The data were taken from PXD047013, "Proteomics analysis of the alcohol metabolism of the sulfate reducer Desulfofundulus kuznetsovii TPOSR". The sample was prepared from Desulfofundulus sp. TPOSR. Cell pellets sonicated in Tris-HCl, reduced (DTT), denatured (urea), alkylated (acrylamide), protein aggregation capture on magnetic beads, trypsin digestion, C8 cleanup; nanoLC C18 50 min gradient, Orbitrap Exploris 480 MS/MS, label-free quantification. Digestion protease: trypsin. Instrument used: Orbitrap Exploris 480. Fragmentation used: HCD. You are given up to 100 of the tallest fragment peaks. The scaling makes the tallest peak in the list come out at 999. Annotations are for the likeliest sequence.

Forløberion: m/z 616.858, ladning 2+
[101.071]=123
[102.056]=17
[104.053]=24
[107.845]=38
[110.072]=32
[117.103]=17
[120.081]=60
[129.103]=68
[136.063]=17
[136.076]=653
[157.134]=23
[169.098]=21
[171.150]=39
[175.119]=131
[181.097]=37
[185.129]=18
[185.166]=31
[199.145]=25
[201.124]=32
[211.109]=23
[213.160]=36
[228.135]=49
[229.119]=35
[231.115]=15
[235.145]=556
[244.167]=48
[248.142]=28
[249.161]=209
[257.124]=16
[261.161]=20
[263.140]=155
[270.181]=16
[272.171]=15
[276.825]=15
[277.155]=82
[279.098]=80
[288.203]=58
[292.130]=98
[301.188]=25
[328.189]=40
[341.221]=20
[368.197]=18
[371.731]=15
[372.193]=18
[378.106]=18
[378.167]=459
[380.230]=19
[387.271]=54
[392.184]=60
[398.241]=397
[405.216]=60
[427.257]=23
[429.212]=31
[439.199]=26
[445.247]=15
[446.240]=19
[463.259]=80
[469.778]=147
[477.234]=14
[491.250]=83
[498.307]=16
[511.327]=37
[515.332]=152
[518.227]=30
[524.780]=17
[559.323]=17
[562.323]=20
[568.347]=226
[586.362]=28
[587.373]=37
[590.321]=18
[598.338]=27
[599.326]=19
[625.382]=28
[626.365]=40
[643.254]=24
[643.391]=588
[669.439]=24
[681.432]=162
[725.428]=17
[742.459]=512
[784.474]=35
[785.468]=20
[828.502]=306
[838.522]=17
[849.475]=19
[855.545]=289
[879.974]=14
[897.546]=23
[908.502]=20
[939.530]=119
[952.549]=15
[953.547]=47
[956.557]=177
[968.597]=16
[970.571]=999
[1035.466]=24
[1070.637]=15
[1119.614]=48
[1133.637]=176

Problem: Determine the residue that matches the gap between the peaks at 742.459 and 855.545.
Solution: The spacing of 113.086 matches leucine or isoleucine (L/I), whose residue mass is 113.084.

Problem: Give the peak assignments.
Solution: 175.12 y1 +R, 288.20 y2 +L, 387.27 y3 +V, 515.33 y4 +Q, 643.39 y5 +Q, 742.46 y6 +V, 371.73 y6++, 855.55 y7 +L, 970.57 y8 +D, 1133.64 y9 +Y, 263.14 b2 +VY, 378.17 b3 +D, 491.25 b4 +L, 590.32 b5 +V, 498.31 y4-NH3, 626.37 y5-NH3, 725.43 y6-NH3, 838.52 y7-NH3, 953.55 y8-NH3, 235.15 a2, 463.26 a4, 562.32 a5, 185.17 int. LV-CO, 201.12 int. DL-CO, 213.16 int. LV, 228.14 int. VQ, 229.12 int. DL, 257.12 int. QQ, 279.10 int. YD, 328.19 int. DLV, 341.22 int. LVQ, 392.18 int. YDL, 101.07 Imm-Q, 136.08 Imm-Y

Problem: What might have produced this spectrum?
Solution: VYDLVQQVLR
Est. probability: 99%

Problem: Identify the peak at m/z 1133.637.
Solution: That's y9 at m/z 1133.637, in other words the last 9 residues (YDLVQQVLR), charge 1+.

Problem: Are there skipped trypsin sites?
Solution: The peptide contains none.

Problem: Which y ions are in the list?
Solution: y1, y2, y3, y4, y5, y6, y7, y8 and y9.

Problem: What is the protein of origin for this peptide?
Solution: RNA-binding protein YlmH, contains S4-like domain (SAMN02745219_00669, A0A1M6CGK4, Desulfofundulus thermosubterraneus), residues 5 to 14.